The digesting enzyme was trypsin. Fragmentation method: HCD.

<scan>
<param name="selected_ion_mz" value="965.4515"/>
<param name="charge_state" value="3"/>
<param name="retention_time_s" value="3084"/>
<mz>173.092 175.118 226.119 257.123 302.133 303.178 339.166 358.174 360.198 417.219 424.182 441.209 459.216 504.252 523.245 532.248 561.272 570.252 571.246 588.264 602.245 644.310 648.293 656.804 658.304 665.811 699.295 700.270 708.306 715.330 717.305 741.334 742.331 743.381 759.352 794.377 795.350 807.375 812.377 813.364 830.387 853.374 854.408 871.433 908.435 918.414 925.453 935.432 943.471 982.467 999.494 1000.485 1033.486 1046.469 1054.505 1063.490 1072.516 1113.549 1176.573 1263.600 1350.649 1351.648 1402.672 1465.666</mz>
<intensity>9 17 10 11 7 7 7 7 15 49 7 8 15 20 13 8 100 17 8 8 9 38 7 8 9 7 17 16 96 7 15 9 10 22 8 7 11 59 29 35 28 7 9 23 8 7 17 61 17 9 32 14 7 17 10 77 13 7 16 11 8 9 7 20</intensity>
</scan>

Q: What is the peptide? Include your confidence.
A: ATANTEEIIEGNSVDSSIQQVM(+15.99)GSGGQR
Estimated probability: 0.99

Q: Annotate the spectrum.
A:
175.118 → y1
303.178 → y2
360.198 → y3
417.219 → y4
504.252 → y5
561.272 → y6
708.306 → y7
807.375 → y8
935.432 → y9
1063.490 → y10
532.248 → y10++
1176.573 → y11
1263.600 → y12
1350.649 → y13
1465.666 → y14
173.092 → b2
358.174 → b4
459.216 → b5
588.264 → b6
717.305 → b7
830.387 → b8
943.471 → b9
1072.516 → b10
644.310 → y7-CH4SO
743.381 → y8-CH4SO
871.433 → y9-CH4SO
918.414 → y9-NH3
999.494 → y10-CH4SO
1046.469 → y10-NH3
523.245 → y10-H2O++
226.119 → b3-H2O
441.209 → b5-H2O
570.252 → b6-H2O
699.295 → b7-H2O
700.270 → b7-NH3
812.377 → b8-H2O
813.364 → b8-NH3
925.453 → b9-H2O
1054.505 → b10-H2O
257.123 → int QQ
302.133 → int SVD
1351.648 → y13 isotope

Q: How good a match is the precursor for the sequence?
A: Referenced to the computed m/z of 965.4526, the error is -1.1 ppm.